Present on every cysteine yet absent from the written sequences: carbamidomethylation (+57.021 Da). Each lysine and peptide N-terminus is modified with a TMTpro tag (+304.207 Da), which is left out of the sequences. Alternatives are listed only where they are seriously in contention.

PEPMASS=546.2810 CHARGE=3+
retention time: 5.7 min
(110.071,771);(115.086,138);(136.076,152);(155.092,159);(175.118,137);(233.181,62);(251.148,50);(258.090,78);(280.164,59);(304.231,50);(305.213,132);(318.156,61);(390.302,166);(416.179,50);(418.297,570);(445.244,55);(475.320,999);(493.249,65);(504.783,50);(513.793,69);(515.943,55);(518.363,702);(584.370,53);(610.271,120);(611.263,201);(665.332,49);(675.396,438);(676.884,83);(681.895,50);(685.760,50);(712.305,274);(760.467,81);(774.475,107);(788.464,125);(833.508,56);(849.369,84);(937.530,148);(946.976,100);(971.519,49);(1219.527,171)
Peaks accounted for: 175.118 [y1], 611.263 [y4], 712.305 [y5], 849.369 [y6], 1219.527 [y9], 610.271 [y9^2+], 418.297 [b1], 788.464 [b4], 513.793 [b6^2+], 416.179 [y6-H2O^2+], 504.783 [b6-H2O^2+], 390.302 [a1], 760.467 [a4], 251.148 [internal LH], 258.090 [internal PC], 110.071 [imm H], 305.213 [tag ion]
Top candidate: LPCLHTFCER
Probability correct: 0.98
PTMs: only the fixed ones; Formula: C65[13C]7H114N18[15N]2O19S2; Calculated mass: 1635.8186 Da; Mass error: +1.6 ppm; Explained intensity: 46%; Specificity: one end was not made by the enzyme; Residues whose order the peaks leave open: P2-L4, F7-E9

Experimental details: The biological material was derived from Homo sapiens. Digestion enzyme: trypsin. Run on Orbitrap Astral, fragmented with HCD.